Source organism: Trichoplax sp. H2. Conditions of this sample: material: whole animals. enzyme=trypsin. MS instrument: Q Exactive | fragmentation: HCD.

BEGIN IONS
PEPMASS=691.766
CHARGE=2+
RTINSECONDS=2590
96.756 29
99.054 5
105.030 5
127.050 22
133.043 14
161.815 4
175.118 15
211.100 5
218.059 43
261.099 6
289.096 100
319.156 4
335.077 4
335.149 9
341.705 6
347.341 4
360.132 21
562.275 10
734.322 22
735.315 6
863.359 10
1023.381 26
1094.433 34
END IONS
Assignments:
175.12,y1 +R
335.15,y2 +C(+57.02)
562.28,y4 +QV
734.32,y6 +GD
863.36,y7 +E
1094.43,y9 +AC(+57.02)
218.06,b2 +C(+57.02)G
289.10,b3 +A
360.13,b4 +A
133.04,a1
261.10,a3
Possible peptides:
- C(+57.02)GAAC(+57.02)EGDQVC(+57.02)R (0.99)
Formula: C50H83N19O21S3
Calculated monoisotopic mass: 1381.5173 Da
Intensity explained: 70%
Precursor neutral mass: 1381.517 Da
Stretches of unproven order: C1-G2, G7-D8, Q9-V10